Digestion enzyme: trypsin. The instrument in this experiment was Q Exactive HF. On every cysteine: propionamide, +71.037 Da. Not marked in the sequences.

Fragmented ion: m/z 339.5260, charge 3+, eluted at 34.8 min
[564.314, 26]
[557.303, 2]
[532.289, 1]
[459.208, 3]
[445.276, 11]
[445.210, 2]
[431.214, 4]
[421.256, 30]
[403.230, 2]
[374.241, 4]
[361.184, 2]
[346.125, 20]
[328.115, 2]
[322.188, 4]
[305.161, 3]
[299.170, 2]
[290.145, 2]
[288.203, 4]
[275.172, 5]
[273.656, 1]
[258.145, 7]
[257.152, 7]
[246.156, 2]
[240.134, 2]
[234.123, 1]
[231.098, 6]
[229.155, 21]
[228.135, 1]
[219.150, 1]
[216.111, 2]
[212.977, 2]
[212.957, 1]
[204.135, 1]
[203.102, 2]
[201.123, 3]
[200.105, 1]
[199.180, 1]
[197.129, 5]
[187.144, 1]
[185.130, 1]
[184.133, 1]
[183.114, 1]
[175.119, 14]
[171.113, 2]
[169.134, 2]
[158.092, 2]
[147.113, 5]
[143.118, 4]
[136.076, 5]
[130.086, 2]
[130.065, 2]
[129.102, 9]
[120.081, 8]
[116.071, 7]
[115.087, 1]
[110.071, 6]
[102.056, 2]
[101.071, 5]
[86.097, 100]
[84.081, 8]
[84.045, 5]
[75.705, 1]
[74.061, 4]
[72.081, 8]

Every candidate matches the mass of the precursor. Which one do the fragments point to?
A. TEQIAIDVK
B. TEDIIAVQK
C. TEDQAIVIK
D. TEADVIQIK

Select B (TEDIIAVQK). For the b and y ions, the match counts are 3 for A, 8 for B, 4 for C and 3 for D.

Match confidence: 0.99
Marked peaks:
m/z 72.08: immonium V
m/z 74.06: y1++
m/z 84.05: immonium E-H2O
m/z 84.08: immonium K-NH3
m/z 86.10: immonium L/I
m/z 101.07: immonium Q
m/z 102.06: immonium E
m/z 129.10: y1-H2O
m/z 130.09: y1-NH3
m/z 143.12: int AV-CO
m/z 147.11: y1
m/z 171.11: int AV
m/z 185.13: int IA
m/z 203.10: a2
m/z 228.14: int VQ
m/z 231.10: b2
m/z 258.15: y2-NH3
m/z 275.17: y2
m/z 299.17: int AVQ
m/z 328.12: b3-H2O
m/z 346.13: b3
m/z 374.24: y3
m/z 431.21: a4
m/z 445.28: y4
m/z 459.21: b4